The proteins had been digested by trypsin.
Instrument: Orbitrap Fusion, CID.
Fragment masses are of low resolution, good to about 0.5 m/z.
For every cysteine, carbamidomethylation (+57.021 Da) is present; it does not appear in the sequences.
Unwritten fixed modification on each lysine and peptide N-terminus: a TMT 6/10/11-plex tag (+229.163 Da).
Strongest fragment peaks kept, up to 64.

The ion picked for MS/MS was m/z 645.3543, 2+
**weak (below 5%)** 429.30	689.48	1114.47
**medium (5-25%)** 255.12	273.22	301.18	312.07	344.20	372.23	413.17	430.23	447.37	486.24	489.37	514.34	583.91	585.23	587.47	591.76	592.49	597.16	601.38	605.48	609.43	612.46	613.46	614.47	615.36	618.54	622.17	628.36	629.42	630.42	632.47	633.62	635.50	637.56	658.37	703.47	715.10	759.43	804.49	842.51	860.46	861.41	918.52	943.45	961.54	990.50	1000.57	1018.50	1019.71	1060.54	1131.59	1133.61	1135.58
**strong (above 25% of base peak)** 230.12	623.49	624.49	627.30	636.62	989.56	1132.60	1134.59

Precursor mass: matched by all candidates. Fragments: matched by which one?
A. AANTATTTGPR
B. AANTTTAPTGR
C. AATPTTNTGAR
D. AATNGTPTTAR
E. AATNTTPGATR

A
b and y ions matched: 15 for A, 10 for B, 4 for C, 9 for D and 7 for E.

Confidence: 99%
Interpreted peaks: y2-NH3 = 255.12, a1 = 273.22, b1 = 301.18, a2 = 344.20, b2 = 372.23, y4-NH3 = 413.17, y4 = 430.23, b3 = 486.24, y5-NH3 = 514.34, b4 = 587.47, y6-H2O = 614.47, y6 = 632.47, prec-H2O++ = 636.62, b5 = 658.37, y7 = 703.47, b6 = 759.43, y8 = 804.49, b7-H2O = 842.51, b7 = 860.46, b7 13C = 861.41, y9 = 918.52, b8-H2O = 943.45, b8 = 961.54, y10 = 989.56, y10 13C = 990.50, b9-H2O = 1000.57, b9 = 1018.50